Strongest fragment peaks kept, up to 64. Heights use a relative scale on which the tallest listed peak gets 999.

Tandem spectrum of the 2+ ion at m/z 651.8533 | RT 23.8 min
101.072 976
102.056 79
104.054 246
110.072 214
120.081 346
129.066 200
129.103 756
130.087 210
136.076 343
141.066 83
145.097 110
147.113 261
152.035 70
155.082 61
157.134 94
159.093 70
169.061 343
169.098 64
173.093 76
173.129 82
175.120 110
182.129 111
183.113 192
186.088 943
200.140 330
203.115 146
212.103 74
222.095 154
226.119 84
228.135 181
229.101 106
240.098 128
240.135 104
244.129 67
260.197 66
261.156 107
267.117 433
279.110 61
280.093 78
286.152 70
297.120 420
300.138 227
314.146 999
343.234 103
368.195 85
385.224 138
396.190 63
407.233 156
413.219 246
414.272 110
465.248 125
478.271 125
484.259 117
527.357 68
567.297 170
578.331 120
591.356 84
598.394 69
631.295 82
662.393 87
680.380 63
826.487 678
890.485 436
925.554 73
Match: GQQVPMALAM(+15.99)LK
How sure: almost certain
Other contenders: n/a
PTMs: oxidation on M10; Precursor mass error: +6.5 ppm; Share of listed intensity explained: 61%; Bonds covered: 9 of 11
Assignments: 147.113 is y1 +K; 260.197 is y2 +L; 407.233 is y3 +M(+15.99); 478.271 is y4 +A; 591.356 is y5 +L; 662.393 is y6 +A; 890.485 is y8 +PM; 186.088 is b2 +GQ; 314.146 is b3 +Q; 413.219 is b4 +V; 129.103 is y1-H2O; 130.087 is y1-NH3; 343.234 is y3-CH4SO; 414.272 is y4-CH4SO; 527.357 is y5-CH4SO; 598.394 is y6-CH4SO; 826.487 is y8-CH4SO; 925.554 is y9-CH4SO; 169.061 is b2-NH3; 297.120 is b3-NH3; 396.190 is b4-NH3; 286.152 is a3; 300.138 is int(PMA); 484.259 is int(PMALA); 631.295 is int(PMALAM(+15.99)); 101.072 is imm Q; 104.054 is imm M

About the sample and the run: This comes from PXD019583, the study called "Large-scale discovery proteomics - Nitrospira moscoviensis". The sample is from Nitrospira moscoviensis. Conditions of this sample: strain: M-1; genome: NZ_CP011801.1; material: cells; medium: NOB mineral salts medium with nitrite; setting: membrane bioreactor, steady state; extract: membrane protein fraction (DDM solubilised). Proteins were cut into peptides with trypsin. Acquisition was done on Q Exactive.